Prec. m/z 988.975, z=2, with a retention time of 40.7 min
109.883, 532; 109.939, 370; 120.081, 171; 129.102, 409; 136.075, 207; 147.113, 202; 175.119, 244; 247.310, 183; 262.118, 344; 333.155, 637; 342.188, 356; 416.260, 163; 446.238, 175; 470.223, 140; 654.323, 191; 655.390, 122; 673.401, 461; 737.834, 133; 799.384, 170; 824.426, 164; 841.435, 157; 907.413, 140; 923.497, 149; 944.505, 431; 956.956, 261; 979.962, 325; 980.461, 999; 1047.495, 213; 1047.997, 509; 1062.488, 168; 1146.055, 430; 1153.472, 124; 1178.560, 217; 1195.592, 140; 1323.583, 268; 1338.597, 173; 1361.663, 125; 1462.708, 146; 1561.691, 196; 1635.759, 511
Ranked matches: {"NARPSIC(+57.02)PNSGFMEQLR": 0.90}
Calculated mass: 1975.9356 Da
Observed mass: 1975.935 Da
Order not fixed by the main ion series: N1-R3, P4-I6, P8-E14, Q15-L16
Fragment assignments:
120.081 → immonium F
175.119 → y(1)
342.188 → b(3)
416.260 → y(3)
799.384 → b(7)
979.962 → precursor-H2O 2+
980.461 → precursor-NH3 2+
1178.560 → y(10)
1338.597 → y(11)
1561.691 → b(14)
1635.759 → y(14)

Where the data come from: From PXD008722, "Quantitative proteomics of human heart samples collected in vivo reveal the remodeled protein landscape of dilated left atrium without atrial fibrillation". Sample from Homo sapiens. Experimental condition: material: right atrium biopsy; clinical group: mitral valve regurgitation; fraction: 11. enzyme=trypsin. Spectra were acquired by HCD fragmentation; the instrument was Q Exactive.